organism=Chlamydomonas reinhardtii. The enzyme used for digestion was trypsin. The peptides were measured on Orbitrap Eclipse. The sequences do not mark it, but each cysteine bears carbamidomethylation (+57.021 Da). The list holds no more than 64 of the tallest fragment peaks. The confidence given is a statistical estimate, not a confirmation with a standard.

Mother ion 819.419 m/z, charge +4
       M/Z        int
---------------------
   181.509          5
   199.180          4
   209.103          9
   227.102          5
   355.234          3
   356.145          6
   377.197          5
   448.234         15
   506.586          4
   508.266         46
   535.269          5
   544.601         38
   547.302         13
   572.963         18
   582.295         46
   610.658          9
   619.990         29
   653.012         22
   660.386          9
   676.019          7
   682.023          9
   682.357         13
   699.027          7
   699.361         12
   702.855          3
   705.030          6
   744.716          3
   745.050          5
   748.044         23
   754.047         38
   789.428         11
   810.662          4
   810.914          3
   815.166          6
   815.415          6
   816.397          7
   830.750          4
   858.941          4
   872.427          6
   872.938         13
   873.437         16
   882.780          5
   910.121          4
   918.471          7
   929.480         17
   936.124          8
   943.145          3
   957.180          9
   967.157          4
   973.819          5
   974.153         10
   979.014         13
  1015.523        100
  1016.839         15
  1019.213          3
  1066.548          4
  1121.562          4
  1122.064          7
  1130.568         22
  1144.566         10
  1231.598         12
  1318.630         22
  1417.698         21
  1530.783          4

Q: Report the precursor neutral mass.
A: Using (m/z − 1.00728) × 4, the mass is 3273.647 Da.

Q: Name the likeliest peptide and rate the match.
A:
1. HAVEQGFIRPMHNNLIVSSEPEELVAAMR (confidence 99%)

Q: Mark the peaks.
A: y9 (1015.523), y9(2+) (508.266), b15(3+) (582.295), b20(3+) (754.047), b14(3+) (544.601), b16(3+) (619.990), b20(2+) (1130.568), b17(3+) (653.012), y12 (1318.630), y13 (1417.698), b16(2+) (929.480), b15(2+) iso1 (873.437), y4 (448.234), b15(2+) (872.938), y5 (547.302), b17(2+) (979.014), b18(3+) iso1 (682.357), y11 (1231.598), y7 (789.428), y10 (1144.566), y6 (660.386), b2 (209.103), b18(3+) (682.023), b14(2+) (816.397), b20-17(2+) (1122.064), y8 (918.471), parent-17(4+) iso1 (815.415), b23(3+) (872.427), parent-17(4+) (815.166), int. EPE (356.145), int. EP (227.102), y3 (377.197), y14 (1530.783), b13(3+) (506.586), b20-18(2+) (1121.562), b24(3+) (910.121), b25(3+) (943.145), int. LVAA (355.234)

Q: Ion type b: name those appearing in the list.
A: b2, b13, b14, b15, b16, b17, b18, b20, b23, b24 and b25.

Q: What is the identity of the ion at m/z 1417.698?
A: You are looking at y13 at m/z 1417.698, which corresponds to the last 13 residues (VSSEPEELVAAMR), charge 1+.

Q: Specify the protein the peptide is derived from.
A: Cytokinin riboside 5'-monophosphate phosphoribohydrolase (CHLRE_07g340900v5, A0A2K3DKQ2), residues 229 to 257.